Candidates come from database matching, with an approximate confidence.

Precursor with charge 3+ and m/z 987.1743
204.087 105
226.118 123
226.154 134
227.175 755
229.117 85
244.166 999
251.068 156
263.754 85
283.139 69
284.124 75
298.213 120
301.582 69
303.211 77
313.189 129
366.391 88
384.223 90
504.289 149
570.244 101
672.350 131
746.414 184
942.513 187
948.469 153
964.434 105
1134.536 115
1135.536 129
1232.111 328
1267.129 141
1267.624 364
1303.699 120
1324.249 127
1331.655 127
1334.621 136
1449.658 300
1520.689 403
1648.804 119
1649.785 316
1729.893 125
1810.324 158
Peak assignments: 227.175 (b2); 298.213 (b3); 303.211 (y2); 313.189 (internal LAQ); 384.223 (internal LAQA); 504.289 (y4); 746.414 (y6); 948.469 (y8); 1134.536 (y10); 1135.536 (y10 13C); 1267.129 (y24 2+); 1267.624 (y24 2+ 13C); 1334.621 (y12); 1449.658 (y13); 1520.689 (y14); 1648.804 (y15)
ID: ILAQATSDLVNAIKADAEGESDLENSRK as its M+1 isotope
Estimated confidence: favoured
Lower-ranked matches: ILAQATSDLVN(deam)AIKADAEGESDLENSRK (outside chance)
Protein match: Talin-1 (TLN1, Q9Y490) | Location: 828-855

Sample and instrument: Sample species: Homo sapiens. Sample details: material: colon mucosa biopsy; clinical group: rheumatoid arthritis, gastrointestinal healthy; method: label-free LC-MS/MS, Q Exactive Plus, positive DDA. The proteins underwent trypsin digestion. Fragmented by HCD.